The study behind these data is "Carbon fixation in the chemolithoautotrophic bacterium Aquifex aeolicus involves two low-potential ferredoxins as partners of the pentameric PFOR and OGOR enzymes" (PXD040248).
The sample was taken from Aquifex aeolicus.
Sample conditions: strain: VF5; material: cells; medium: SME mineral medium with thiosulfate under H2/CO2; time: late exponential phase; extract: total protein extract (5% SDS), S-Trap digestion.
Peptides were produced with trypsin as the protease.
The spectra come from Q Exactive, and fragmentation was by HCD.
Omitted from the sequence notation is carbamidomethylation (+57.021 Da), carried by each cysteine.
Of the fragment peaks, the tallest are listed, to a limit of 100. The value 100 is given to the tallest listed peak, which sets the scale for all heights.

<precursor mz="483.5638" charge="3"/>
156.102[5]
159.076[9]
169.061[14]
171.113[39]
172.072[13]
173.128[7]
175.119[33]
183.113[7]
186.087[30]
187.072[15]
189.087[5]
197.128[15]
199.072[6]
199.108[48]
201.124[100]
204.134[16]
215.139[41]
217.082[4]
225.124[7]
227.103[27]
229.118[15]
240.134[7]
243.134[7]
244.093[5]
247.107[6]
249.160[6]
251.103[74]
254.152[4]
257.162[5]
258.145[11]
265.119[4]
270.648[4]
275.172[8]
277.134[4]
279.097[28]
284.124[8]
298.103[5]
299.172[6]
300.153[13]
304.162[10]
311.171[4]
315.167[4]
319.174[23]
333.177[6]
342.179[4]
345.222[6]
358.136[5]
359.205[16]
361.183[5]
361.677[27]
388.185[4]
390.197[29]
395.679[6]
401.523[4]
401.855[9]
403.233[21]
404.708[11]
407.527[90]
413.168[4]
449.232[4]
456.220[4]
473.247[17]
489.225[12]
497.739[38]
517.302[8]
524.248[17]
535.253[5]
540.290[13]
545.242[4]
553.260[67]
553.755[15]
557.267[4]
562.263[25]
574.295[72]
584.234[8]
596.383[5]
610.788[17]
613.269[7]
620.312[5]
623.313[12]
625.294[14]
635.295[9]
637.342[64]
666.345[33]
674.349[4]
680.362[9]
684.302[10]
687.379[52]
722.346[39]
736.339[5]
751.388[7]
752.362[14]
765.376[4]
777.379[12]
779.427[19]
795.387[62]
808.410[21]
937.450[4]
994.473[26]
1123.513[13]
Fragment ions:
ion	m/z
y1 +R	175.119
y2 +E	304.162
y3 +V	403.233
y4 +H	540.290
y4++	270.648
y5 +P	637.342
y5++	319.174
y6 +N	751.388
y7 +G	808.410
y7++	404.708
y8 +E	937.450
y9 +G	994.473
y9++	497.739
y10 +E	1123.513
y10++	562.263
y11++ +P	610.788
y11+++	407.527
b2 +DL	229.118
y5-NH3	620.312
y9-NH3++	489.225
y10-H2O++	553.260
a2	201.124
internal GEG	244.093
internal PEG	284.124
internal GEGN	358.136
internal PEGE	413.168
internal PEGEGN	584.234
Suggested sequence: DLPEGEGNPHVER
How sure: near certain, 99%
Modifications: none; Formula: C60H93N19O23; Calculated monoisotopic mass: 1447.6692 Da; Precursor mass error: +0.3 ppm; Intensity explained: 38%; Cleavages seen: 11 of 12; From protein: Ribosome-binding ATPase YchF (ychF, O66865); Protein positions: 216-228; Protein's organism: Aquifex aeolicus; Measured neutral mass: 1447.670 Da; Residues whose order the peaks leave open: D1-L2
Probable co-eluting peptide: DYITNPSR/2 at m/z 483.24, with b2 279.097, y3 359.205, y4 473.247, y5 574.295, y6 687.379